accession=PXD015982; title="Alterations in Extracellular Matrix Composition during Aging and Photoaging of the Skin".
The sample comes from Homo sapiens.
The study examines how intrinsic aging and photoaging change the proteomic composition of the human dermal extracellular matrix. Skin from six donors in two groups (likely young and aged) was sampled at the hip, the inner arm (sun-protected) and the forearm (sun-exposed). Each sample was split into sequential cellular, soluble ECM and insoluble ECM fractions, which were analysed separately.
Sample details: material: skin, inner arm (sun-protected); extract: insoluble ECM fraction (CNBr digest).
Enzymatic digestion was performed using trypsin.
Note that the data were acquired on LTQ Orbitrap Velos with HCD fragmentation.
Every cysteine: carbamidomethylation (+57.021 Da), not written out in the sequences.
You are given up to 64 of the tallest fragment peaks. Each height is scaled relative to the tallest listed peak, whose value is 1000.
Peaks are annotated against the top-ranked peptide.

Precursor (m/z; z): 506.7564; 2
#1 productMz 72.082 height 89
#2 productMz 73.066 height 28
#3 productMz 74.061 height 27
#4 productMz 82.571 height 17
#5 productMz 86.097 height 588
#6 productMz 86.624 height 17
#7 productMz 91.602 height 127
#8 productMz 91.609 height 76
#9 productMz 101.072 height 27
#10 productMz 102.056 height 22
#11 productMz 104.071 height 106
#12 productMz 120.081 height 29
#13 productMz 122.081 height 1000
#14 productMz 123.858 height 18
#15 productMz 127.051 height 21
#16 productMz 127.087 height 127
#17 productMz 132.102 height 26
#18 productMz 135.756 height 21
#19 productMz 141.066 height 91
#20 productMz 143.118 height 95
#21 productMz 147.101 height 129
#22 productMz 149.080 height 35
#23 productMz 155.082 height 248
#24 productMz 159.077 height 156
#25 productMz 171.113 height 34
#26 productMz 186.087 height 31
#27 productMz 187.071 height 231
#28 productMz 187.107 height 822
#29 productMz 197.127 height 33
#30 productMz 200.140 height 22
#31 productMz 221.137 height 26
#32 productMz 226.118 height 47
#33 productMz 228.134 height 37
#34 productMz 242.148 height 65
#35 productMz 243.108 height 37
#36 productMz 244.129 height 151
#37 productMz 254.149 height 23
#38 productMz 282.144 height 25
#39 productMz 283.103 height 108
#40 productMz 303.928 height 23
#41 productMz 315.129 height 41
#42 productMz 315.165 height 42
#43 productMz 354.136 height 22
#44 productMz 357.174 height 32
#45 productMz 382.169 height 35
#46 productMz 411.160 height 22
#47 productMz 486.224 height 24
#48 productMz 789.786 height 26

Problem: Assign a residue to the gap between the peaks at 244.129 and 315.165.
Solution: Here the gap is 71.036, a match for alanine (A) with its residue mass of 71.037.

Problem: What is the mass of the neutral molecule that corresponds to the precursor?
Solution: With 1.00728 as the proton mass, (m/z − 1.00728) × 2 = 1011.498 Da.

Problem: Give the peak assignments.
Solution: 72.082 -> immonium V, 86.097 -> immonium L/I, 102.056 -> immonium E, 127.087 -> int. GP-CO, 143.118 -> int. IG-CO, 155.082 -> int. GP, 159.077 -> a2, 171.113 -> int. IG, 186.087 -> int. NA, 187.071 -> b2, 187.107 -> y2, 226.118 -> y3-H2O, 228.134 -> int. GAV, 242.148 -> int. IGA, 243.108 -> int. GNA, 244.129 -> y3, 282.144 -> b3-H2O, 315.165 -> y4, 357.174 -> b4, 486.224 -> y6

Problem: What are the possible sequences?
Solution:
1. GEIGAVGNAGPA | near certain, 99%

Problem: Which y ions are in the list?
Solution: y2, y3, y4 and y6.